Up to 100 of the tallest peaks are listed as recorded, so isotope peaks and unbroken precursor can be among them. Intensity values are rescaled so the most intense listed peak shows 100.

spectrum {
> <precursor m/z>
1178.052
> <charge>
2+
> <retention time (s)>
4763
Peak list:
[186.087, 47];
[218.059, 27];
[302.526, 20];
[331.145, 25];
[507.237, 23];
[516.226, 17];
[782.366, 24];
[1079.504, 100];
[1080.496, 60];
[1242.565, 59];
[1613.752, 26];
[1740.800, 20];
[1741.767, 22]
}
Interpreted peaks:
mz,ion
507.237,y5
782.366,y7
1079.504,y10
1242.565,y11
1740.800,y17
186.087,b2
516.226,b5
218.059,int. GC(+57.02)
331.145,int. GC(+57.02)I
Shortlist:
- GQGC(+57.02)IVGAGALEYPAEFQGSSEK (90%)
Formula: C101H155N27O36S | Theoretical neutral mass: 2354.0849 Da | Share of listed intensity explained: 73% | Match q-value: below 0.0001 | Neutral mass: 2354.089 Da

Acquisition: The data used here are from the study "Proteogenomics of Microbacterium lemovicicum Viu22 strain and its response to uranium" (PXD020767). The sample material stems from Microbacterium sp. LEw-1055. Proteins separated by SDS-PAGE, bands sliced and digested with trypsin; peptides analysed by nanoLC-MS/MS on a Q Exactive HF with a 180-min gradient. Sample details: strain: Viu22. The sample was digested using trypsin. Analysis was carried out on Q Exactive HF.